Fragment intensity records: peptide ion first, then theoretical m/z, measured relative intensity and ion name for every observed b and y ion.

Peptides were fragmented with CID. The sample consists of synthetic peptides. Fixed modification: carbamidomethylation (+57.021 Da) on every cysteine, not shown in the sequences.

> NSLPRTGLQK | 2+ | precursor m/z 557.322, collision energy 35
202.082;7.0 "b2+"
275.171;2.0 "y2+"
315.166;18.0 "b3+"
400.243;18.0 "y7++"
445.277;2.0 "y4+"
456.785;28.0 "y8++"
484.270;2.0 "b9++"
500.301;17.0 "y9++"
546.325;5.0 "y5+"
568.320;3.0 "b5+"
669.368;2.0 "b6+"
702.426;3.0 "y6+"
726.389;2.0 "b7+"
799.478;100.0 "y7+"
839.473;19.0 "b8+"
912.562;9.0 "y8+"
967.532;31.0 "b9+"

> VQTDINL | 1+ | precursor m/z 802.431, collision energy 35
228.134;2.0 "b2+"
246.145;2.0 "y2+"
329.182;4.0 "b3+"
359.229;2.0 "y3+"
444.209;21.0 "b4+"
474.256;3.0 "y4+"
557.293;100.0 "b5+"
575.304;31.0 "y5+"
671.336;46.0 "b6+"
703.362;3.0 "y6+"

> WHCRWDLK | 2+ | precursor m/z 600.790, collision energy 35
260.197;39.0 "y2+"
324.146;19.0 "b2+"
359.206;3.0 "y5++"
375.224;4.0 "y3+"
413.682;3.0 "b5++"
439.221;2.0 "y6++"
471.195;19.0 "b6++"
484.176;5.0 "b3+"
507.751;19.0 "y7++"
527.737;24.0 "b7++"
561.303;4.0 "y4+"
640.277;3.0 "b4+"
717.404;2.0 "y5+"
826.357;4.0 "b5+"
877.435;26.0 "y6+"
941.384;100.0 "b6+"
1014.494;1.0 "y7+"
1054.468;15.0 "b7+"

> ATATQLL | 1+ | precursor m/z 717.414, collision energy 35
345.177;4.0 "b4+"
373.245;4.0 "y3+"
473.235;23.0 "b5+"
474.292;5.0 "y4+"
545.329;6.0 "y5+"
586.320;100.0 "b6+"
646.377;1.0 "y6+"

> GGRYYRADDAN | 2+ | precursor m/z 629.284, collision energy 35
271.151;1.0 "b3+"
377.193;2.0 "b6++"
412.712;2.0 "b7++"
434.152;3.0 "y4+"
470.225;48.0 "b8++"
527.739;100.0 "b9++"
563.257;9.0 "b10++"
572.263;23.0 "y9++"
597.278;7.0 "b5+"
600.773;1.0 "y10++"
987.417;4.0 "y8+"

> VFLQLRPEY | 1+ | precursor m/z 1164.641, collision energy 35
360.228;3.0 "b3+"
408.177;5.0 "y3+"
488.287;7.0 "b4+"
564.278;3.0 "y4+"
601.371;10.0 "b5+"
677.362;5.0 "y5+"
757.472;81.0 "b6+"
805.420;3.0 "y6+"
854.525;6.0 "b7+"
918.504;5.0 "y7+"
983.567;100.0 "b8+"
1065.573;1.0 "y8+"

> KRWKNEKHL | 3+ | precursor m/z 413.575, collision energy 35
132.102;5.3 "y1+"
263.653;1.8 "y4++"
269.161;42.1 "y2+"
300.192;10.5 "b4++"
320.674;5.3 "y5++"
357.214;5.3 "b5++"
397.256;10.5 "y3+"
421.735;5.3 "b6++"
477.761;31.6 "y7++"
485.783;100.0 "b7++"
526.298;3.5 "y4+"
554.312;59.7 "b8++"
555.812;22.8 "y8++"
599.378;5.3 "b4+"
640.341;5.3 "y5+"
713.421;1.8 "b5+"
842.463;5.3 "b6+"
954.516;3.5 "y7+"
970.558;5.3 "b7+"

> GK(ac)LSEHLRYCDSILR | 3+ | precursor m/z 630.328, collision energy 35
228.134;10.0 "b2+"
341.218;3.0 "b3+"
482.272;3.0 "b8++"
488.319;13.0 "y4+"
541.774;10.0 "y8++"
557.293;2.0 "b5+"
563.804;1.0 "b9++"
598.316;8.0 "y9++"
603.346;3.0 "y5+"
666.846;17.0 "y10++"
694.352;2.0 "b6+"
701.333;8.0 "b11++"
731.367;10.0 "y11++"
744.849;1.0 "b12++"
763.377;2.0 "y6+"
774.883;71.0 "y12++"
801.391;2.0 "b13++"
807.436;3.0 "b7+"
831.425;100.0 "y13++"
857.933;4.0 "b14++"
926.440;3.0 "y7+"

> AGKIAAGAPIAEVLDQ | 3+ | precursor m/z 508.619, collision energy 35
147.076;4.0 "y1+"
185.626;2.0 "b4++"
257.161;1.0 "b3+"
262.103;18.0 "y2+"
320.692;7.0 "b8++"
369.219;9.0 "b9++"
370.245;3.0 "b4+"
375.187;8.0 "y3+"
425.761;19.0 "b10++"
441.282;10.0 "b5+"
461.279;17.0 "b11++"
474.256;14.0 "y4+"
512.319;1.0 "b6+"
525.801;8.0 "b12++"
569.341;6.0 "b7+"
575.335;31.0 "b13++"
603.298;8.0 "y5+"
631.877;55.0 "b14++"
640.378;37.0 "b8+"
674.336;12.0 "y6+"
689.390;100.0 "b15++"
698.396;3.0 "y14++"
787.420;3.0 "y7+"
850.515;2.0 "b10+"
884.472;7.0 "y8+"

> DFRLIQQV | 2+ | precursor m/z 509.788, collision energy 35
246.145;16.0 "y2+"
263.103;3.0 "b2+"
374.203;22.0 "y3+"
378.740;2.0 "y6++"
387.219;6.0 "b6++"
419.204;10.0 "b3+"
451.248;100.0 "b7++"
452.274;25.0 "y7++"
487.287;31.0 "y4+"
532.288;4.0 "b4+"
600.372;9.0 "y5+"
645.372;46.0 "b5+"
756.473;6.0 "y6+"
773.430;48.0 "b6+"
901.489;9.0 "b7+"

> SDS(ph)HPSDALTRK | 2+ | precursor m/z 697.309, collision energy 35
303.214;3.0 "y2+"
404.262;5.0 "y3+"
444.251;3.0 "y8++"
507.124;13.0 "b4+"
512.780;100.0 "y9++"
517.346;3.0 "y4+"
546.206;3.0 "b10++"
588.383;41.0 "y5+"
596.280;69.0 "y10++"
604.176;9.0 "b5+"
624.256;21.0 "b11++"
653.793;5.0 "y11++"
703.410;1.0 "y6+"
790.442;4.0 "y7+"
806.235;24.0 "b7+"
877.272;3.0 "b8+"
887.495;56.0 "y8+"
990.356;3.0 "b9+"
1024.553;5.0 "y9+"
1247.505;3.0 "b11+"